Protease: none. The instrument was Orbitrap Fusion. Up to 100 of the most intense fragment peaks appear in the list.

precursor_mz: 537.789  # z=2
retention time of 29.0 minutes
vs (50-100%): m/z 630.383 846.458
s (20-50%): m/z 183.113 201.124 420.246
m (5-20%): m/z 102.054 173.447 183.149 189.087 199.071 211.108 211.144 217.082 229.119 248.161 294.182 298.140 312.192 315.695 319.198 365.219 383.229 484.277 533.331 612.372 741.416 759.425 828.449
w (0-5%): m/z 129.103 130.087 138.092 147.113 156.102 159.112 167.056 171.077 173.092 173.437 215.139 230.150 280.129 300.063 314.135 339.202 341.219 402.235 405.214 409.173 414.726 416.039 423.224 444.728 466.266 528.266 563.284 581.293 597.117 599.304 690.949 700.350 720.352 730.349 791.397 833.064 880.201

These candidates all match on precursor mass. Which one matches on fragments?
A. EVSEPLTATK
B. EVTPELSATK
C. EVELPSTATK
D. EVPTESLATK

Answer A: EVSEPLTATK. Matched b and y ions stand at 10 for A, 5 for B, 6 for C and 5 for D.

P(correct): 0.99
Identified fragments: y1 (147.113), y2 (248.161), y3 (319.198), y4 (420.246), y5 (533.331), y6 (630.383), y6++ (315.695), y7 (759.425), y8 (846.458), b2 (229.119), y1-H2O (129.103), y1-NH3 (130.087), y2-H2O (230.150), y4-H2O (402.235), y6-H2O (612.372), y7-H2O (741.416), y8-H2O (828.449), y8-H2O++ (414.726), b2-H2O (211.108), b3-H2O (298.140), a1 (102.054), a2 (201.124), internal TA (173.092), internal PL-CO (183.149), internal SE-CO (189.087), internal SE-H2O (199.071), internal PL (211.144), internal LT (215.139), internal SE (217.082), internal PLT-H2O (294.182), internal PLT (312.192), internal SEP (314.135), internal PLTA (383.229), internal PLTAT (484.277)